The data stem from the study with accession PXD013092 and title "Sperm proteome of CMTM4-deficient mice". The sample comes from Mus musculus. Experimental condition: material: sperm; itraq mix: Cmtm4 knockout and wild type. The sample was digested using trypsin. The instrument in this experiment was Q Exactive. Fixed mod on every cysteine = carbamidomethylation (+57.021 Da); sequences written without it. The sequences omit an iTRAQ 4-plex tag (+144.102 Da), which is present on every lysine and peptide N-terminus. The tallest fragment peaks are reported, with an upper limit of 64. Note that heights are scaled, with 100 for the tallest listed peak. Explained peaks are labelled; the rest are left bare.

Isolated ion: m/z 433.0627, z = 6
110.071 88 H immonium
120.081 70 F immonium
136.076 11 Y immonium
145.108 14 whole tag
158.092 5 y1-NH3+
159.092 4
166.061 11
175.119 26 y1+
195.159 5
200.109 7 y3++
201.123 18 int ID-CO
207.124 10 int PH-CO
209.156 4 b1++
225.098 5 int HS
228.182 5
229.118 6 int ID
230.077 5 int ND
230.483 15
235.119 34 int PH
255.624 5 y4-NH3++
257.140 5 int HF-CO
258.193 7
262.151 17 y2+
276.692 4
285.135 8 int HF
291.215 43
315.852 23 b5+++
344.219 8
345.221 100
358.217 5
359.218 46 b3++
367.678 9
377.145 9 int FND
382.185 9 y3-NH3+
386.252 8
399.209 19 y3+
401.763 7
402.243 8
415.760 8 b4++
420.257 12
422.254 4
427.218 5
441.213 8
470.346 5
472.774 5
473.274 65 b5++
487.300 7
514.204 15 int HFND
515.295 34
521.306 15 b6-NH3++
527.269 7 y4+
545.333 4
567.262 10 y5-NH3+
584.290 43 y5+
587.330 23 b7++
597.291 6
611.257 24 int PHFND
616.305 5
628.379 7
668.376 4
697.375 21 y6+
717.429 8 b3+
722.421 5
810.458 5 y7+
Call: KYHIDLDPHFNDILGQHSR
Certainty: very high, 99%
Modified residues: only the fixed ones | Formula: C111[13C]6H177N33[15N]2O32 | Monoisotopic mass: 2592.3441 Da | Intensity explained: 66% | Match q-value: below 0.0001 | Measured neutral mass: 2592.333 Da | Order not fixed by the main ion series: Y2-H3, L6-D7, P8-D12